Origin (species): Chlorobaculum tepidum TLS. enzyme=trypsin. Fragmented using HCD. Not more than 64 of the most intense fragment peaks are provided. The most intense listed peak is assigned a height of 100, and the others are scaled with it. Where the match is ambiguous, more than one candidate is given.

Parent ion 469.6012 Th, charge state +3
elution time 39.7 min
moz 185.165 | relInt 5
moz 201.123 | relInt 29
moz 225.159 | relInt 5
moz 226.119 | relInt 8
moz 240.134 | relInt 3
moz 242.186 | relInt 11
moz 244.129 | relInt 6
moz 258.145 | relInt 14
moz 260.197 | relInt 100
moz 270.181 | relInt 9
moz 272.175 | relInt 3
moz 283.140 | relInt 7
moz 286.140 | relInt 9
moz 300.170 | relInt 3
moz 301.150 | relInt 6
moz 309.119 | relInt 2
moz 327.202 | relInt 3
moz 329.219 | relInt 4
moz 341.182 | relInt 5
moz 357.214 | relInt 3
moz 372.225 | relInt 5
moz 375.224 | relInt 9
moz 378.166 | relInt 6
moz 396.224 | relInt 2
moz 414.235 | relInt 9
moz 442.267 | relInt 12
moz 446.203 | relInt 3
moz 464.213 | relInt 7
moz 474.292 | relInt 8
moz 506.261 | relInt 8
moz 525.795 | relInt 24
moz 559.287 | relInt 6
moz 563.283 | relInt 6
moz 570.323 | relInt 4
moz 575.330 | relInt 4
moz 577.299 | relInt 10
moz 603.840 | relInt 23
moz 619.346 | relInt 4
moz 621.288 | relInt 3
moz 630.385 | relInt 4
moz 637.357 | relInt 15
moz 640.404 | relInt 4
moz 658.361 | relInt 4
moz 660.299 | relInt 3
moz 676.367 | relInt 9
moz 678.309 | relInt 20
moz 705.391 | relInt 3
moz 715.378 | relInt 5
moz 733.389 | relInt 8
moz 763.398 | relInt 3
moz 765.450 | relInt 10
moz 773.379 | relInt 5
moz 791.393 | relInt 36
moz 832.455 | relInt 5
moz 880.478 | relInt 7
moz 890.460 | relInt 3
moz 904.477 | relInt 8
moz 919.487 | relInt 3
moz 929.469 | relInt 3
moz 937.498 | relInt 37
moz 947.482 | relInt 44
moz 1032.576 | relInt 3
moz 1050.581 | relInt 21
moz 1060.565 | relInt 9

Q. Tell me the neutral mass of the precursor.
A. 1405.782 Da = 3 × (m/z − 1.00728).

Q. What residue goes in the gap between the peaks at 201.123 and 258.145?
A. The spacing comes out at 57.022. That corresponds to glycine (G), residue mass 57.021.

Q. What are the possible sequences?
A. SLGVLGDKYVDIK (firm)

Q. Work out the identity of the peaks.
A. b2 at 201.123; b3-H2O at 240.134; y2-H2O at 242.186; int. DK at 244.129; b3 at 258.145; y2 at 260.197; int. LGV at 270.181; int. LGD at 286.140; int. GDK at 301.150; int. GVLG at 327.202; a4 at 329.219; b4 at 357.214; y3 at 375.224; int. YVD at 378.166; int. LGDK at 414.235; int. GDKY at 464.213; y4 at 474.292; int. DKYV at 506.261; y9++ at 525.795; y10++ at 575.330; y11++ at 603.840; y5-H2O at 619.346; y5 at 637.357; y6 at 765.450; y7 at 880.478; y8-H2O at 919.487; y8 at 937.498; b10 at 1032.576; y9 at 1050.581

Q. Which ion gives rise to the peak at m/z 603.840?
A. The peak at m/z 603.840 is the ion y11++, which here means the last 11 residues (GVLGDKYVDIK), charge 2+.

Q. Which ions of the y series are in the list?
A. y2, y3, y4, y5, y6, y7, y8, y9, y10 and y11.

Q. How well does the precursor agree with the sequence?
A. By calculation the m/z is 469.6012, which means an error of +0.1 ppm.